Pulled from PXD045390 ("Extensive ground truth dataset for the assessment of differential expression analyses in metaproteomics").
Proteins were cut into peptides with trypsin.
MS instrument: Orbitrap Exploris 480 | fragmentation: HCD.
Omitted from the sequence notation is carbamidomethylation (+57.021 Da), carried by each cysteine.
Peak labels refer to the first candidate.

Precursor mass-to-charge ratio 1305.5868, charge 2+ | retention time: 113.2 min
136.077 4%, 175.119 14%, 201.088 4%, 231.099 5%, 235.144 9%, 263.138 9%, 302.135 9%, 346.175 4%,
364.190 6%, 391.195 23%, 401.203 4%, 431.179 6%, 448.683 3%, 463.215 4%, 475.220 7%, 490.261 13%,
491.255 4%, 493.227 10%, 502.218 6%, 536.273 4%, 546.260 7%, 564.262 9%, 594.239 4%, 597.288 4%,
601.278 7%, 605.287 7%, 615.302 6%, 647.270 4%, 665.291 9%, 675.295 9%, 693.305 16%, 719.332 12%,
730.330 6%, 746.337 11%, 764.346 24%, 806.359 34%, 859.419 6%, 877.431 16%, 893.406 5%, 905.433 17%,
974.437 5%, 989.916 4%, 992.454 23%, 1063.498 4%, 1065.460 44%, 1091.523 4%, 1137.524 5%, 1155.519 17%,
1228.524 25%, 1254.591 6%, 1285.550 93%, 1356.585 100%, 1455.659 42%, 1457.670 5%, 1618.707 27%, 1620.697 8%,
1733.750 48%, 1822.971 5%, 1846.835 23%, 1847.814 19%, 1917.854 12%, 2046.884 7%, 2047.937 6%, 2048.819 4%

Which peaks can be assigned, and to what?
- 136.077: immonium Y
- 175.119: y1+
- 201.088: internal EA
- 231.099: internal TE
- 235.144: a2+
- 263.138: b2+
- 302.135: internal TEA
- 346.175: b3-H2O+
- 364.190: b3+
- 391.195: y3+
- 401.203: internal VTEA
- 431.179: internal TEAE
- 463.215: internal ALDY
- 475.220: b4-H2O+
- 490.261: y4+
- 493.227: b4+
- 536.273: a5+
- 546.260: b5-H2O+
- 564.262: b5+
- 605.287: y5+
- 675.295: b6-H2O+
- 693.305: b6+
- 719.332: y6+
- 746.337: b7-H2O+
- 764.346: b7+
- 806.359: y7+
- 859.419: b8-H2O+
- 877.431: b8+
- 905.433: y8+
- 974.437: b9-H2O+
- 992.454: b9+
- 1065.460: y9+
- 1137.524: b10-H2O+
- 1155.519: b10+
- 1228.524: y10+
- 1254.591: b11+
- 1285.550: y11+
- 1356.585: y12+
- 1455.659: y13+
- 1618.707: y14+
- 1733.750: y15+
- 1846.835: y16+
- 1917.854: y17+
- 2046.884: y18+

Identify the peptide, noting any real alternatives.
YVTEAEALDYVAGYCVSNDVSER
Estimated confidence: 0.99
Also possible: nothing close

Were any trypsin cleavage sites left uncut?
None were missed.